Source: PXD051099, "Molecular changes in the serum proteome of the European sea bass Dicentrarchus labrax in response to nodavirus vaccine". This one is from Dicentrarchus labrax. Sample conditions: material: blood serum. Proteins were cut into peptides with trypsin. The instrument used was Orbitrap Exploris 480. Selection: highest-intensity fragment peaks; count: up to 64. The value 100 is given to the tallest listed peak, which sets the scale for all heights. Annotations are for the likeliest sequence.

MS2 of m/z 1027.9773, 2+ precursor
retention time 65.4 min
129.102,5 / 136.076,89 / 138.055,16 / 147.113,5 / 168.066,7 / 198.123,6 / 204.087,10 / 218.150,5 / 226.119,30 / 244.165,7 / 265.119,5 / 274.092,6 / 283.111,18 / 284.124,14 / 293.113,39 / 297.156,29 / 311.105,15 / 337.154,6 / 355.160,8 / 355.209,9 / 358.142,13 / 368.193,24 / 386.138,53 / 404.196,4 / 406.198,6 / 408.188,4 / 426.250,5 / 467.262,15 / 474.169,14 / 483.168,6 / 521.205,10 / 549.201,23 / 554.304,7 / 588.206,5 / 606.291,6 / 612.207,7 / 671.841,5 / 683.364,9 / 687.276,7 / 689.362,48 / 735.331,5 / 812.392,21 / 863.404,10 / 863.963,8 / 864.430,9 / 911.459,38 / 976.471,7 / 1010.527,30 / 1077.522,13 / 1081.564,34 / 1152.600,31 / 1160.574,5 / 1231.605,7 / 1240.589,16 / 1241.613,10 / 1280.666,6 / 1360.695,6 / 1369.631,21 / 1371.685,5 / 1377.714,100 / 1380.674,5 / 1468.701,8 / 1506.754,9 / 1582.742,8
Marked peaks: y1-H2O at 129.102 | imm Y at 136.076 | y1 at 147.113 | internal-PQ-CO at 198.123 | y2 at 218.150 | internal-PQ at 226.119 | internal-YE-CO at 265.119 | internal-YE at 293.113 | internal-PQA at 297.156 | internal-EPQ at 355.160 | y3 at 355.209 | a3 at 358.142 | internal-PQAA at 368.193 | b3 at 386.138 | internal-EIY at 406.198 | y4 at 426.250 | internal-PQAAV at 467.262 | a4 at 521.205 | b4 at 549.201 | y5 at 554.304 | y13 2+ at 689.362 | y7 at 812.392 | y8 at 911.459 | y9 at 1010.527 | y10 at 1081.564 | y11 at 1152.600 | y12 at 1280.666 | y13-NH3 at 1360.695 | y13 at 1377.714 | y14 at 1506.754
Leading candidate: C[Pyro-carbamidomethyl]EIYEPQAAVVEEQAHAK
ID confidence: 0.65
Competing matches: anything else, 0.35
Observed mass: 2053.940 Da